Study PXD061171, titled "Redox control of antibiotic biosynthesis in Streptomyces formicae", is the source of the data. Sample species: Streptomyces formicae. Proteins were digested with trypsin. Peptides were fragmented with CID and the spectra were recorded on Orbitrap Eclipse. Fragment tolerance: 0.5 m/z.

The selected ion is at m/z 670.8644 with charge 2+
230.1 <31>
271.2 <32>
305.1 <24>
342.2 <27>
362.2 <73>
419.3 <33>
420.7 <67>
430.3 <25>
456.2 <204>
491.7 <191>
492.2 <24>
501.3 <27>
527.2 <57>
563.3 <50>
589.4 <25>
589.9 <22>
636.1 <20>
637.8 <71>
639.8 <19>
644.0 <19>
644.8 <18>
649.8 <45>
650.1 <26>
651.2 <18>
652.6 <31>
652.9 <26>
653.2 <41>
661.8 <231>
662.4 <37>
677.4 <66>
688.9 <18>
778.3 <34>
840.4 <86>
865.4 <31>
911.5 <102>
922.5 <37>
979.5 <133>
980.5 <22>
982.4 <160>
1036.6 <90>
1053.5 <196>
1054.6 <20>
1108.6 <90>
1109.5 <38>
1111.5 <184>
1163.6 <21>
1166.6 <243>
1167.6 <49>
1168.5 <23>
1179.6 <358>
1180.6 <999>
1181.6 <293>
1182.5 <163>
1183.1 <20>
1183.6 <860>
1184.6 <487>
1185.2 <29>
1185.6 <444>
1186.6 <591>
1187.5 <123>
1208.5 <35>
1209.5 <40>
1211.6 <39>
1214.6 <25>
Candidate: [TMTpro]-GGGSGGYAAALR [confident, 99%]
PTMs: a TMTpro tag on the N-terminus
Chemical formula: C51[13C]7H94N16[15N]2O18
Monoisotopic mass: 1339.7169 Da
Precursor error: -2.0 ppm
Explained intensity: 22%
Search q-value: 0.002
Termini: one end was not made by the enzyme
Fragment ions: y2-NH3 271.2, y3-NH3 342.2, b1 362.2, b2 419.3, y4 430.3, y5 501.3, b4 563.3, precursor-H2O++ 661.8, b6 677.4, y8 778.3, b7 840.4, y9 865.4, b8 911.5, y10 922.5, y11 979.5, y11 isotope 980.5, b9 982.4, b10 1053.5, b10 isotope 1054.6, b11 1166.6, b11 isotope 1167.6